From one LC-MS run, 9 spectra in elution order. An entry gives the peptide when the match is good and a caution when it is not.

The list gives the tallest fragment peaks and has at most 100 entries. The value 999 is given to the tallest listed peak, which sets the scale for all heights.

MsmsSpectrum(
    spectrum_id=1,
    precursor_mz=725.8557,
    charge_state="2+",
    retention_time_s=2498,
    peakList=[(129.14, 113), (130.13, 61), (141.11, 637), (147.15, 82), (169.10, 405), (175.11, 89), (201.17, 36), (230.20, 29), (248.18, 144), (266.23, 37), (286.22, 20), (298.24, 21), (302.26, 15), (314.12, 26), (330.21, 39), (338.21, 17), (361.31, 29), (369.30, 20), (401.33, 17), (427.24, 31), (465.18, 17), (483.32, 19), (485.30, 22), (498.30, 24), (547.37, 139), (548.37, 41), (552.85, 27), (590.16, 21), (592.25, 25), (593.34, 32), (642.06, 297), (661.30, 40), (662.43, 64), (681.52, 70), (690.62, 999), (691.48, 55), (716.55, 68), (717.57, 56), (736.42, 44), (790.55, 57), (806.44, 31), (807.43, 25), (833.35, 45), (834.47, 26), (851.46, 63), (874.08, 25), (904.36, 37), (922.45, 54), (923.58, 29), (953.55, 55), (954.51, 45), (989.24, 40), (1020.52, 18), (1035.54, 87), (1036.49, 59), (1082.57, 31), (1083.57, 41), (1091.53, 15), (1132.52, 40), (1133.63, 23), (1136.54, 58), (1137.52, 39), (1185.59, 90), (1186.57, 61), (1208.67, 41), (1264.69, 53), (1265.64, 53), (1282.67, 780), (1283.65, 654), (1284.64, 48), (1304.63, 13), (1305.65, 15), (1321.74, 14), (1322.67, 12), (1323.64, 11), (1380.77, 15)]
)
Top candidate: APPCEYKDWLTK [probable]
What each peak is: 147.15 [y1], 361.31 [y3], 547.37 [y4], 662.43 [y5], 790.55 [y6], 953.55 [y7], 1082.57 [y8], 1185.59 [y9], 1282.67 [y10], 642.06 [y10++], 690.62 [y11++], 169.10 [b2], 266.23 [b3], 369.30 [b4], 498.30 [b5], 661.30 [b6], 904.36 [b8], 1304.63 [b11], 129.14 [y1-H2O], 230.20 [y2-H2O], 1264.69 [y10-H2O], 1265.64 [y10-NH3], 141.11 [a2], 248.18 [y2 or b3-H2O], 548.37 [y4 13C], 1283.65 [y10 13C]

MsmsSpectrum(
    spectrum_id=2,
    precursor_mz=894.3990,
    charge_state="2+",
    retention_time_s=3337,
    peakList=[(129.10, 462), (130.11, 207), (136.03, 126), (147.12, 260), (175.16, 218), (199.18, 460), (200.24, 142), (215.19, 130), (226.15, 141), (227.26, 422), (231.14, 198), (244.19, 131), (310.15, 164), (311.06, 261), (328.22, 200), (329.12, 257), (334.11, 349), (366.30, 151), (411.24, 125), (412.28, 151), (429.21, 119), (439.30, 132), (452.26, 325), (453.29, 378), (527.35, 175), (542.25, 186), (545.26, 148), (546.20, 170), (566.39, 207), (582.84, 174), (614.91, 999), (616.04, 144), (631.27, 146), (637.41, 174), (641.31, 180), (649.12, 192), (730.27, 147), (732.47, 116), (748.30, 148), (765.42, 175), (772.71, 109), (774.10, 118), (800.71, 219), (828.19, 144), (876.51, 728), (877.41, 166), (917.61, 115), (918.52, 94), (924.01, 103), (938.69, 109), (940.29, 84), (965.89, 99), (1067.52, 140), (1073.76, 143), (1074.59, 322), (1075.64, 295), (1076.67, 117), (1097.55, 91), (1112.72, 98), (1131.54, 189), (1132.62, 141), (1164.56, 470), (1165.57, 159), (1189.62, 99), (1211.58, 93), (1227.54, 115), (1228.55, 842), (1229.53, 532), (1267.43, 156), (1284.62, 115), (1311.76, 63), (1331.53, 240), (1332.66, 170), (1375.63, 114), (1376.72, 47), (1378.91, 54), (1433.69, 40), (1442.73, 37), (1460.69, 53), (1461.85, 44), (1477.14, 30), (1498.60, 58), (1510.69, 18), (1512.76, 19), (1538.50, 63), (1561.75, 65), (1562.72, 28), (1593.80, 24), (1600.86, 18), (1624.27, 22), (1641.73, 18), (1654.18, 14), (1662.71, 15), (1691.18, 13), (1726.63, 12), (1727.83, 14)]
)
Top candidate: LLTECPPMM[+15.9949]DTEYTK [possible]; alternatively LLTECPPM[+15.9949]MDTEYTK [unlikely]
The site of the modification is ambiguous.
What each peak is for the leading candidate: 147.12 [y1], 411.24 [y3], 641.31 [y5], 452.26 [y7++], 1131.54 [y9], 566.39 [y9++], 1228.55 [y10], 614.91 [y10++], 1331.53 [y11], 1460.69 [y12], 1561.75 [y13], 227.26 [b2], 328.22 [b3], 1641.73 [b14], 129.10 [y1-H2O], 231.14 [y2-NH3], 1442.73 [y12-H2O], 310.15 [b3-H2O], 439.30 [b4-H2O], 542.25 [b5-H2O], 199.18 [a2], 429.21 [a4], 136.03 [imm Y], 1132.62 [y9 13C], 1229.53 [y10 13C], 1332.66 [y11 13C], 1461.85 [y12 13C], 1562.72 [y13 13C]

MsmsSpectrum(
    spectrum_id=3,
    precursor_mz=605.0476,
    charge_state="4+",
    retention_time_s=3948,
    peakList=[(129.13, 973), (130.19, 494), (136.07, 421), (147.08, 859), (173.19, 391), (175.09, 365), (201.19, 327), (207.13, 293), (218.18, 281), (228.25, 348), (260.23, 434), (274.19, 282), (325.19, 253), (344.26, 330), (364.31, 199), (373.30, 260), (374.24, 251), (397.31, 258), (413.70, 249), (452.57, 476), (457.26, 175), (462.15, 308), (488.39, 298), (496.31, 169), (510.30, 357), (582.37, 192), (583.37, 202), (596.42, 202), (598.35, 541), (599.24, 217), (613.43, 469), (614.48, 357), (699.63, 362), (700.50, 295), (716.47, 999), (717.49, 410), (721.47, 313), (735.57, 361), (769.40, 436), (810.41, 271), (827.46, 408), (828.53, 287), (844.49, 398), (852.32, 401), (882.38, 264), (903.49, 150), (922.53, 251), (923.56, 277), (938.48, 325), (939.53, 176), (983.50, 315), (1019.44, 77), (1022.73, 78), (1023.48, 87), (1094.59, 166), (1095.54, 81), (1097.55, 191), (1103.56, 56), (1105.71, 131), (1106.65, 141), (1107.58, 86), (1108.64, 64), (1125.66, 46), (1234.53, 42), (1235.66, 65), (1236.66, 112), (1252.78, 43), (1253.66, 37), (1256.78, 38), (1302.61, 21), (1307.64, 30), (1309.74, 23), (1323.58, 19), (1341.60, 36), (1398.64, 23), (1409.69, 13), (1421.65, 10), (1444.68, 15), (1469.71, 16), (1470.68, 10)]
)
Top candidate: ACVVHGSDLKDMTSEQLDDILK [probable]
What each peak is: 260.23 [y2], 373.30 [y3], 488.39 [y4], 716.47 [y6], 844.49 [y7], 175.09 [b2], 274.19 [b3], 510.30 [b5], 769.40 [b8], 1125.66 [b11], 1256.78 [b12], 1444.68 [b14], 129.13 [y1-H2O], 827.46 [y7-NH3], 147.08 [y1 or a2], 882.38 [b9 or y15++], 717.49 [y6 13C]

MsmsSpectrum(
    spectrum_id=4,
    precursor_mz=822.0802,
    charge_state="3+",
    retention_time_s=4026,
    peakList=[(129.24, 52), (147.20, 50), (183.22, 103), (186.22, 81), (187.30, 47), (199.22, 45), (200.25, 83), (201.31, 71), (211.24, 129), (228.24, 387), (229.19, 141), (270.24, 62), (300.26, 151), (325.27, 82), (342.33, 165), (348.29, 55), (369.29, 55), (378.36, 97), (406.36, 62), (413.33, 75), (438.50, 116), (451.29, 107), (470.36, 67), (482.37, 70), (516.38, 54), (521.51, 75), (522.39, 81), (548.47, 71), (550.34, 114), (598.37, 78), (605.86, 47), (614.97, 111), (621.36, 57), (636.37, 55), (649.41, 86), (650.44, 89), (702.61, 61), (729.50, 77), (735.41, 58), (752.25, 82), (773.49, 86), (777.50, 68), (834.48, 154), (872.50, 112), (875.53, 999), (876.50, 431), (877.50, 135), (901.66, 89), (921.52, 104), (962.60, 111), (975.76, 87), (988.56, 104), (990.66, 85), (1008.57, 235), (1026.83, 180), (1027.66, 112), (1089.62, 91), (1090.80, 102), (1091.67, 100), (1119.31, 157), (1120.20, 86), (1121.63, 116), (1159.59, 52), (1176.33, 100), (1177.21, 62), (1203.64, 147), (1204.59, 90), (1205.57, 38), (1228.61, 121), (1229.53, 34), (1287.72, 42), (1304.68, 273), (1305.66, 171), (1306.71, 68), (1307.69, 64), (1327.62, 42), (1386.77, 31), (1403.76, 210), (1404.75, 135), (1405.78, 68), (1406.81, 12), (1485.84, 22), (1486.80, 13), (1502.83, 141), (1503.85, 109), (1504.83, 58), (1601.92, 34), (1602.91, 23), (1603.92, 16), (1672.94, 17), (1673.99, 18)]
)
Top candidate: INNACFEAVVVTNTIPQEDKMK [probable]
What each peak is: 147.20 [y1], 406.36 [y3], 650.44 [y5], 875.53 [y7], 438.50 [y7++], 988.56 [y8], 1089.62 [y9], 1203.64 [y10], 1304.68 [y11], 1403.76 [y12], 1502.83 [y13], 752.25 [y13++], 1601.92 [y14], 1672.94 [y15], 901.66 [y16++], 1026.83 [y18++], 1119.31 [y20++], 1176.33 [y21++], 228.24 [b2], 342.33 [b3], 413.33 [b4], 516.38 [b5], 962.60 [b9], 1159.59 [b21++], 129.24 [y1-H2O], 1287.72 [y11-NH3], 1386.77 [y12-NH3], 1485.84 [y13-NH3], 211.24 [b2-NH3], 325.27 [b3-NH3], 200.25 [a2], 876.50 [y7 13C], 1204.59 [y10 13C], 1305.66 [y11 13C], 1404.75 [y12 13C], 1486.80 [y13-NH3 13C], 1503.85 [y13 13C], 1602.91 [y14 13C], 1673.99 [y15 13C]

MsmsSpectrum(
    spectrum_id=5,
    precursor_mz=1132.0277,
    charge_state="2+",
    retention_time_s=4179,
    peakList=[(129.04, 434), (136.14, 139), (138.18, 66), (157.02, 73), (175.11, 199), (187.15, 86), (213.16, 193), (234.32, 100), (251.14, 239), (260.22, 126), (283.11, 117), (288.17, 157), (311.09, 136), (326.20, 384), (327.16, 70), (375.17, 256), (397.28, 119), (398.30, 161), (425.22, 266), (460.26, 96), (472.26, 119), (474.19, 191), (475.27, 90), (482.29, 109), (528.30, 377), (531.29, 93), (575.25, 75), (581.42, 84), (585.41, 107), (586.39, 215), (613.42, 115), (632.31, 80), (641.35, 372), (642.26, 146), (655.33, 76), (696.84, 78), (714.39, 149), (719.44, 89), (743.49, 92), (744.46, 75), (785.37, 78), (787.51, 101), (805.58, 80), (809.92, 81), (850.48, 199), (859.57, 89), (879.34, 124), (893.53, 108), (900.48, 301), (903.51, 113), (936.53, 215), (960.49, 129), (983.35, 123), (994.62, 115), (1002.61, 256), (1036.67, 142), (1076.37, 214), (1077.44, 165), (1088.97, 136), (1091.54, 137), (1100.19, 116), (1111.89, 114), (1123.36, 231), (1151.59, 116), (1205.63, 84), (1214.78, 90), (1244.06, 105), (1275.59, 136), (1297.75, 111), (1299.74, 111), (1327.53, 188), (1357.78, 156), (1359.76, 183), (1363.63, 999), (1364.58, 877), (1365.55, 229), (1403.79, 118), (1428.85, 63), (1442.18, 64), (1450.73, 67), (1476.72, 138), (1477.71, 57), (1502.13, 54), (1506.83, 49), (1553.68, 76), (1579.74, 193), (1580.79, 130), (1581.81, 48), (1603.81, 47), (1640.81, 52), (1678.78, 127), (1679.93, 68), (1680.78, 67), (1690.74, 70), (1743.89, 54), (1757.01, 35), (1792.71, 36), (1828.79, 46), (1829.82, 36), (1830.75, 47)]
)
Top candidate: MKPDIVCIPDDADMGTADSLR [probable]
What each peak is: 175.11 [y1], 288.17 [y2], 375.17 [y3], 719.44 [y7], 850.48 [y8], 1151.59 [y11], 1363.63 [y13], 1476.72 [y14], 1579.74 [y15], 1678.78 [y16], 1002.61 [y19++], 260.22 [b2], 472.26 [b4], 585.41 [b5], 787.51 [b7], 900.48 [b8], 157.02 [y1-H2O], 1364.58 [y13 13C], 1477.71 [y14 13C], 1580.79 [y15 13C], 1679.93 [y16 13C]

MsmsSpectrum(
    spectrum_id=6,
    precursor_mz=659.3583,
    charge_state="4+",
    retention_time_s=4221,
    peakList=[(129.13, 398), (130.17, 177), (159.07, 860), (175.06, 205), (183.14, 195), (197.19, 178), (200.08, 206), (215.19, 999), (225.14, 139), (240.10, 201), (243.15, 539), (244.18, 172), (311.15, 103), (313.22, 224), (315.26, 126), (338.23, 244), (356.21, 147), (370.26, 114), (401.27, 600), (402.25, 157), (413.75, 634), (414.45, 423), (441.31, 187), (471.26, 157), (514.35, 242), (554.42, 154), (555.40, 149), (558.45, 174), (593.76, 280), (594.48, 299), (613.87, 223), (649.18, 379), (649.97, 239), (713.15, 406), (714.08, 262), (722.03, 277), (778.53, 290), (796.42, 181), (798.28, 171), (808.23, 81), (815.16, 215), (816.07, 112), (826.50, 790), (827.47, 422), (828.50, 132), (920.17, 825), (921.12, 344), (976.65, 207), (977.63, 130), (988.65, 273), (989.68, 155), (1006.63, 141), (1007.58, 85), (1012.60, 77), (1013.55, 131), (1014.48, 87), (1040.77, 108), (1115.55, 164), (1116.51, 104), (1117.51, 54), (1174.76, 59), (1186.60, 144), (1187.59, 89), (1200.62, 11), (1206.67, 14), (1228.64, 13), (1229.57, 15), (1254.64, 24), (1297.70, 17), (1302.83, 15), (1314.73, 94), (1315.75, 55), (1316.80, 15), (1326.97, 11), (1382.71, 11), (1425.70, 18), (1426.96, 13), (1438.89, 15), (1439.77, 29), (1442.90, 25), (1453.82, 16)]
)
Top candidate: ELLAQKLPLWQQACADPSKIPER [probable]
What each peak is: 175.06 [y1], 401.27 [y3], 514.35 [y4], 826.50 [y7], 413.75 [y7++], 471.26 [y8++], 1012.60 [y9], 1115.55 [y10], 558.45 [y10++], 1186.60 [y11], 593.76 [y11++], 1314.73 [y12], 1442.90 [y13], 722.03 [y13++], 815.16 [y14++], 920.17 [y16++], 613.87 [y16+++], 976.65 [y17++], 1040.77 [y18++], 798.28 [y21+++], 243.15 [b2], 356.21 [b3], 796.42 [b7], 1006.63 [b9], 225.14 [b2-H2O], 338.23 [b3-H2O], 778.53 [b7-H2O], 1174.76 [b10-H2O], 215.19 [a2], 988.65 [b9-H2O or b18-NH3++], 159.07 [imm W], 402.25 [y3 13C], 827.47 [y7 13C], 1007.58 [b9 13C], 1116.51 [y10 13C], 1187.59 [y11 13C], 1315.75 [y12 13C]

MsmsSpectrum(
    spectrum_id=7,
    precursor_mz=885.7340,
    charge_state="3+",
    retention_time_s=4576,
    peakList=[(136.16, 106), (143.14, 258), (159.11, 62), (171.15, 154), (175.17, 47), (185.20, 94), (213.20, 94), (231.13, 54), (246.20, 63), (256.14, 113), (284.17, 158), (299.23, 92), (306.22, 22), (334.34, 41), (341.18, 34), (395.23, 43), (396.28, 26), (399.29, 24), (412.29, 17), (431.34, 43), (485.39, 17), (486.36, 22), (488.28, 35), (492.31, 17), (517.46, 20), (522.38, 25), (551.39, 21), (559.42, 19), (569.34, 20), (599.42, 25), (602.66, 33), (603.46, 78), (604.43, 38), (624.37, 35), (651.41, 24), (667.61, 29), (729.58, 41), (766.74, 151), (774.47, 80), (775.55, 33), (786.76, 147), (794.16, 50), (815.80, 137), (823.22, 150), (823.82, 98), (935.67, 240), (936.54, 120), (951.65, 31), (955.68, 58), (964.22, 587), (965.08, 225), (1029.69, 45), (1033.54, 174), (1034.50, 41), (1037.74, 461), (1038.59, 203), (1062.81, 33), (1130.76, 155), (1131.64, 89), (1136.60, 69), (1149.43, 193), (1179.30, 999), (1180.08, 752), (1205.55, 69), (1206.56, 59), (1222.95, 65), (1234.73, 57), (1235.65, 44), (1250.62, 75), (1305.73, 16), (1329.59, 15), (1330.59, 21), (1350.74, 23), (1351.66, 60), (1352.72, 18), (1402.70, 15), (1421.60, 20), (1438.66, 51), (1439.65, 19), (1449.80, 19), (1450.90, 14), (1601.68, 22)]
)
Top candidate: GIQPWFGPGEETNMGSWCYSRPR [probable]
What each peak is: 175.17 [y1], 794.16 [y13++], 935.67 [y16++], 964.22 [y17++], 1037.74 [y18++], 1130.76 [y19++], 1179.30 [y20++], 786.76 [y20+++], 171.15 [b2], 299.23 [b3], 1601.68 [b15], 823.22 [y21-H2O+++], 143.14 [a2], 136.16 [imm Y], 159.11 [imm W]

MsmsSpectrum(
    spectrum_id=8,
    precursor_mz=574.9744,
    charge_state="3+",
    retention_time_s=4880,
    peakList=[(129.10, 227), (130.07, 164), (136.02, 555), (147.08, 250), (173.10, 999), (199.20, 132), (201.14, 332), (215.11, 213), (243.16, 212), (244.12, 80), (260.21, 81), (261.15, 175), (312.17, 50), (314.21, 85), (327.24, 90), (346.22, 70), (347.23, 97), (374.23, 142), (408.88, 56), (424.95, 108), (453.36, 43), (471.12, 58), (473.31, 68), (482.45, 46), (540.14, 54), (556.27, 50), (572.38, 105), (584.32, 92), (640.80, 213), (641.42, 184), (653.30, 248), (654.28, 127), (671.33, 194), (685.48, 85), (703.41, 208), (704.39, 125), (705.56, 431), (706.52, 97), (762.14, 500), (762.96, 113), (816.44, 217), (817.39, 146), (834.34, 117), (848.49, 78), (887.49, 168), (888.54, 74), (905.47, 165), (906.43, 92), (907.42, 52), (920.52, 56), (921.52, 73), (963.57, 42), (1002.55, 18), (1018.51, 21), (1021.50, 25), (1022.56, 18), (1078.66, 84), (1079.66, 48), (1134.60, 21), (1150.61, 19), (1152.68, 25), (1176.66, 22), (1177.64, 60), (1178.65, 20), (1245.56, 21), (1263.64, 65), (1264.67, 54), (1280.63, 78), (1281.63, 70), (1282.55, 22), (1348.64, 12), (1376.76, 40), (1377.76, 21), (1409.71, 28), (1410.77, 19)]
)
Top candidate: SIIECVDDFRVVSLK [probable]
What each peak is: 147.08 [y1], 260.21 [y2], 347.23 [y3], 848.49 [y7], 424.95 [y7++], 963.57 [y8], 482.45 [y8++], 1078.66 [y9], 1177.64 [y10], 1280.63 [y11], 640.80 [y11++], 1409.71 [y12], 705.56 [y12++], 762.14 [y13++], 201.14 [b2], 314.21 [b3], 1376.76 [b12], 129.10 [y1-H2O], 243.16 [y2-NH3], 473.31 [y8-H2O++], 1263.64 [y11-NH3], 173.10 [a2], 1079.66 [y9 13C], 1264.67 [y11-NH3 13C], 1281.63 [y11 13C], 1377.76 [b12 13C], 1410.77 [y12 13C]

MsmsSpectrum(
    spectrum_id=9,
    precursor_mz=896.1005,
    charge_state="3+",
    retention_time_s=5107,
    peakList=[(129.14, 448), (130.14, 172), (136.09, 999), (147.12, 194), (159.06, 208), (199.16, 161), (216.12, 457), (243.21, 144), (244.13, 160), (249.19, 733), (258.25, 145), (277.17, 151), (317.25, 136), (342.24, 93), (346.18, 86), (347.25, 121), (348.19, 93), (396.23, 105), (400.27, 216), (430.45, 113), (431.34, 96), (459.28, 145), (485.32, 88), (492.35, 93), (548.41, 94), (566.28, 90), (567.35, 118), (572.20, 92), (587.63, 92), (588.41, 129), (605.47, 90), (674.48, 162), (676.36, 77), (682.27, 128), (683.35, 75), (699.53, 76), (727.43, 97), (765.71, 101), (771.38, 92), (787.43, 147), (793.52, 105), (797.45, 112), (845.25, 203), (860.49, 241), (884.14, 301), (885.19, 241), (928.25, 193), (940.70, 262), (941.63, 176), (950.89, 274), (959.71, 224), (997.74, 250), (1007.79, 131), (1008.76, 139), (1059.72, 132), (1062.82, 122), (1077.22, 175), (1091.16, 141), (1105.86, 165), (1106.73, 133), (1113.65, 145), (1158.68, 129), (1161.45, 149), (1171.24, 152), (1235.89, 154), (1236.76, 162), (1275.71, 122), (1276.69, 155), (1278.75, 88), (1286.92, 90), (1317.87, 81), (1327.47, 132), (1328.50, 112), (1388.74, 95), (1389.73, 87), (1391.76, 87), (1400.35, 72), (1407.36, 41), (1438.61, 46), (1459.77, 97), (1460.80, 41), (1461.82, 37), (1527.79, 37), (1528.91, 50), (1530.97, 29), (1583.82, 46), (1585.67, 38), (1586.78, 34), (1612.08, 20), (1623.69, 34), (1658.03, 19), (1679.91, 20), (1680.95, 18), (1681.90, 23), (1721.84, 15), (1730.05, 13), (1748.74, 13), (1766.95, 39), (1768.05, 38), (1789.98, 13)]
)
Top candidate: SQMESMLISGYALNCVVGSQGMPKR [probable]
What each peak is: 400.27 [y3], 588.41 [y5], 860.49 [y8], 959.71 [y9], 1275.71 [y12], 1388.74 [y13], 1459.77 [y14], 1679.91 [y16], 1766.95 [y17], 884.14 [y17++], 940.70 [y18++], 1062.82 [y20++], 216.12 [b2], 347.25 [b3], 699.53 [y6-NH3], 199.16 [b2-NH3], 459.28 [b4-NH3], 676.36 [b6-H2O], 136.09 [imm Y], 1389.73 [y13 13C], 1460.80 [y14 13C], 1680.95 [y16 13C], 1768.05 [y17 13C]

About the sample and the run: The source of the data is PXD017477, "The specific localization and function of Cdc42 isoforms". Material from Homo sapiens was analysed. Recorded for this sample: strain: HEK; material: cell lysate; extract: GFP-Trap immunoprecipitation, on-bead trypsin/LysC digest; time: 2 days after transfection. Enzyme: trypsin. The fragmentation method was HCD, and the measurements were made on Orbitrap Fusion. Fragment m/z values are accurate only to about 0.5.